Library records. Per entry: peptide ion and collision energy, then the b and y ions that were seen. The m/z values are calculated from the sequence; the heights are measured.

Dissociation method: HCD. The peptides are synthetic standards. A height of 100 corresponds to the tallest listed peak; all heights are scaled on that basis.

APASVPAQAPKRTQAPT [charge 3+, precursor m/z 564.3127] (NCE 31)
120.066:1 y1
169.097:36 b2
217.118:20 y2
240.134:12 b3
288.155:3 y3
327.166:4 b4
337.185:8 y6^2
426.235:3 b5
449.759:6 y8^2
485.277:1 y9^2
549.307:3 y10^2
584.825:4 y11^2
633.352:100 y12^2
673.363:2 y6
682.886:13 y13^2
702.391:3 b14^2
726.402:42 y14^2
761.920:51 y15^2
810.447:6 y16^2
898.510:11 y8
969.548:4 y9
1168.643:1 y11
1265.696:3 y12

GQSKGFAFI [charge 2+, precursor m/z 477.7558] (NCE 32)
132.102:100 y1
186.087:25 b2
273.119:6 b3
279.170:47 y2
401.214:3 b4
458.236:5 b5
605.304:16 b6
676.341:73 b7
682.392:4 y6
769.424:22 y7
823.410:21 b8

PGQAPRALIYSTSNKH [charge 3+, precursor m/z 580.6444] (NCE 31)
155.081:9 b2
156.077:100 y1
283.140:14 b3
284.172:3 y2
304.169:2 b6^2
337.167:4 y6^2
339.688:2 b7^2
354.177:7 b4
396.230:20 b8^2
398.215:2 y3
418.698:8 y7^2
452.772:14 b9^2
485.247:4 y4
534.303:6 b10^2
577.819:5 b11^2
586.294:8 y5
673.326:16 y6
678.368:3 b7
693.878:15 y12^2
728.881:2 b14^2
729.397:15 y13^2
791.452:16 b8
792.928:4 b15^2
793.426:14 y14^2
821.937:35 y15^2
836.390:14 y7
904.536:19 b9
949.474:3 y8
1067.600:5 b10

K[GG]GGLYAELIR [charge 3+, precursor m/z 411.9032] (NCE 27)
175.119:25 y1
201.147:4 y3^2
265.668:2 y4^2
288.203:36 y2
300.167:4 b2
301.187:3 y5^2
357.188:15 b3
382.719:3 y6^2
401.287:70 y3
470.272:58 b4
530.330:100 y4
601.367:72 y5
633.336:51 b5
704.373:21 b6
764.430:13 y6
833.415:7 b7

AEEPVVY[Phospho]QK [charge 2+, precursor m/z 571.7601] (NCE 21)
147.113:1 y1
201.087:49 b2
275.171:3 y2
330.130:46 b3
358.673:2 y5^2
407.199:32 y6^2
427.182:2 b4
471.720:31 y7^2
518.201:19 y3
526.251:5 b5
536.242:4 y8^2
617.269:16 y4
625.319:8 b6
716.338:5 y5
813.391:100 y6
868.349:1 b7
942.433:11 y7

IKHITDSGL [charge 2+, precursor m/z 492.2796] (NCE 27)
132.102:86 y1
189.123:87 y2
242.186:32 b2
276.155:51 y3
354.706:9 b6^2
379.245:33 b3
391.182:15 y4
398.222:24 b7^2
426.732:79 b8^2
435.738:28 y8^2
593.377:24 b5
605.314:11 y6
708.404:48 b6
742.373:61 y7
795.436:49 b7
852.457:100 b8
870.468:43 y8

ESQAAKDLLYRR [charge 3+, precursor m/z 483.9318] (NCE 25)
175.119:9 y1
217.082:9 b2
360.729:100 y5^2
418.243:13 y6^2
482.290:17 y7^2
517.809:48 y8^2
553.327:70 y9^2
617.357:35 y10^2
660.873:13 y11^2
730.337:4 b7

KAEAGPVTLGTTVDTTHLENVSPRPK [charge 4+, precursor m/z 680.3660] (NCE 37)
147.113:3 y1
200.139:5 b2
244.166:14 y2
249.163:1 y4^2
277.650:21 b6^2
292.679:2 y5^2
327.184:2 b7^2
329.182:11 b3
377.708:34 b8^2
399.235:1 y7^2
400.219:11 b4
400.267:3 y3
434.250:2 b9^2
457.241:95 b5
462.761:2 b10^2
463.756:1 y8^2
497.319:45 y4
513.285:2 b11^2
554.293:13 b6
584.352:69 y5
588.828:36 y10^2
639.352:14 y11^2
653.362:69 b7
689.875:26 y12^2
712.371:1 b21^3
721.380:2 b15^2
747.389:45 y13^2
754.409:81 b8
796.923:31 y14^2
797.463:57 y7
847.447:20 y15^2
867.493:13 b9
897.971:15 y16^2
924.515:10 b10
926.505:100 y8
961.497:2 b19^2
983.024:6 y18^2
1025.563:5 b11
1033.547:2 y19^2
1039.589:47 y9
1126.610:2 b12
1176.648:28 y10
1277.696:11 y11
1378.744:7 y12
1493.771:11 y13
1592.839:2 y14

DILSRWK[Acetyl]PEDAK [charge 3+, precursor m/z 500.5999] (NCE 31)
147.113:7 y1
218.150:19 y2
229.118:11 b2
333.177:4 y3
462.219:1 y4
536.283:2 y8^2
559.272:15 y5
579.799:26 y9^2
636.341:100 y10^2
729.378:1 y6
915.457:1 y7

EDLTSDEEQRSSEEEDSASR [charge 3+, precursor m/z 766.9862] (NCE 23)
245.077:20 b2
262.151:3 y2
333.188:2 y3
358.161:13 b3
397.170:3 y7^2
420.220:6 y4
459.209:10 b4
461.691:3 y8^2
535.247:14 y5
602.260:1 b10^2
626.774:16 y11^2
661.268:1 b6
664.290:13 y6
689.292:3 b12^2
690.803:11 y12^2
753.813:4 b13^2
755.324:50 y13^2
793.332:16 y7
818.334:5 b14^2
819.846:22 y14^2
877.359:38 y15^2
882.856:3 b15^2
920.875:100 y16^2
922.375:12 y8
940.369:1 b16^2
971.399:71 y17^2
1009.407:5 y9
1027.941:23 y18^2
1085.454:3 y19^2
1096.439:3 y10

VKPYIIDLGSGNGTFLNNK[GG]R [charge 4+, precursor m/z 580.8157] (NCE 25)
175.119:2 y1
228.171:11 b2
357.731:2 b6^2
379.717:2 y5^2
415.245:16 b7^2
441.225:3 y11^3
453.251:2 y6^2
460.232:2 y12^3
471.787:3 b8^2
488.287:2 b4
497.927:6 y13^3
503.775:3 y7^2
531.300:9 y3
532.286:7 y8^2
589.307:5 y9^2
601.371:25 b5
617.818:21 y10^2
645.343:21 y4
661.334:31 y11^2
689.845:100 y12^2
698.364:12 y18^3
714.455:3 b6
746.387:21 y13^2
758.427:16 y5
803.900:34 y14^2
829.482:51 b7
860.442:4 y15^2
905.495:10 y6
942.566:3 b8
999.587:3 b9
1006.543:4 y7
1063.564:4 y8

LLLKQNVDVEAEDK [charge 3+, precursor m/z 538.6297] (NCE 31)
147.113:22 y1
227.175:76 b2
262.140:40 y2
340.259:7 b3
345.669:4 y6^2
355.732:5 b6^2
391.182:11 y3
462.219:56 y4
462.779:5 b8^2
591.262:72 y5
637.815:58 y11^2
690.330:67 y6
694.357:75 y12^2
710.456:19 b6
734.388:5 b13^2
750.899:17 y13^2
805.357:100 y7
809.524:6 b7
904.426:43 y8
924.551:12 b8

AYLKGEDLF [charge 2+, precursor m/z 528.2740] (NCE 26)
166.086:100 y1
235.108:20 b2
279.170:6 y2
348.192:3 b3
389.193:5 b7^2
445.735:1 b8^2
476.287:1 b4
492.755:1 y8^2
662.351:6 b6
708.356:14 y6
777.378:56 b7
821.440:43 y7
890.462:73 b8
984.504:3 y8